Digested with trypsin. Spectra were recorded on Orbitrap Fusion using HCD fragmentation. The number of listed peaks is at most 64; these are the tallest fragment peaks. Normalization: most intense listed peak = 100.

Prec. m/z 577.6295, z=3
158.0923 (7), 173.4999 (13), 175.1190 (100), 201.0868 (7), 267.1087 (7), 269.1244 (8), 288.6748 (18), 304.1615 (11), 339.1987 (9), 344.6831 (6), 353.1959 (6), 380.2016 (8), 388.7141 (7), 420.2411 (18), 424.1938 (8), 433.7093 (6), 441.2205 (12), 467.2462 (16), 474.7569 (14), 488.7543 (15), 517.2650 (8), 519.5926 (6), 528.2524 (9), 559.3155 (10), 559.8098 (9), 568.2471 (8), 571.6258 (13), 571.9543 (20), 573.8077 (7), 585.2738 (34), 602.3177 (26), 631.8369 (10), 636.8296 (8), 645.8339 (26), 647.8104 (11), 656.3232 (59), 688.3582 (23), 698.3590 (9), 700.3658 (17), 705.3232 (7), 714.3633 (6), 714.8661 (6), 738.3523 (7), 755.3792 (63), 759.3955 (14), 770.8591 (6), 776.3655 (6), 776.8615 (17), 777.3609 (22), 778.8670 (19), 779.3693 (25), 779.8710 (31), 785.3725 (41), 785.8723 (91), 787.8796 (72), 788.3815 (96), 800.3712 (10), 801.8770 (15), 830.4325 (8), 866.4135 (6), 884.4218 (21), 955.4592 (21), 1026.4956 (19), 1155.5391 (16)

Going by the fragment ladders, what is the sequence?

The precursor ion (m/z 577.6295, charge 3+) has a neutral mass of 1729.867 Da.

y-ion series, C-terminus onward, starting at 19.018 (water plus a proton):
y1 175.1190: +156.1012 = R
y2 304.1615: +129.0425 = E
y3 441.2205: +137.0590 = H
y4 528.2524: +87.0319 = S
y5 585.2738: +57.0214 = G
y6 698.3590: +113.0852 = L/I
y7 755.3792: +57.0202 = G
y8 884.4218: +129.0426 = E
y9 955.4592: +71.0374 = A
y10 1026.4956: +71.0364 = A
y11 1155.5391: +129.0435 = E
What remains between the final y ion and the whole peptide (MH+)? 575.33 = tentatively D + R, after taking off the terminal +304.21, order unknown

Sequence with mass gaps: <575.33>EAAEGLGSHER. I and L are not distinguished.

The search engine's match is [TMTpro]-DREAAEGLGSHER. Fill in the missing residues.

[TMTpro]-DR weighs 575.335, for the gap of 575.33.
Whole peptide: calculated 1729.867 Da, measured 1729.867.

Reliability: 0.99
Explained peaks: y1 = 175.1190 | y2 = 304.1615 | y3 = 441.2205 | y4 = 528.2524 | y5 = 585.2738 | y6 = 698.3590 | y7 = 755.3792 | y8 = 884.4218 | y9 = 955.4592 | y10 = 1026.4956 | y11 = 1155.5391 | y12++ = 656.3232 | b1 = 420.2411 | b2++ = 288.6748 | b3++ = 353.1959 | b4++ = 388.7141 | b6++ = 488.7543 | b7++ = 517.2650 | b8++ = 573.8077 | b9++ = 602.3177 | b10++ = 645.8339 | b11++ = 714.3633 | y1-NH3 = 158.0923 | y3-NH3 = 424.1938 | y5-NH3 = 568.2471 | y7-NH3 = 738.3523 | y8-H2O = 866.4135 | y8-H2O++ = 433.7093 | y12-NH3++ = 647.8104 | b2-NH3 = 559.3155 | b3-NH3 = 688.3582 | b3-NH3++ = 344.6831 | b4-NH3 = 759.3955 | b4-NH3++ = 380.2016 | b5-NH3 = 830.4325 | b10-H2O++ = 636.8296 | precursor-H2O+++ = 571.6258 | precursor-NH3+++ = 571.9543 | EA internal = 201.0868 | HE internal = 267.1087 | b11++ isotope = 714.8661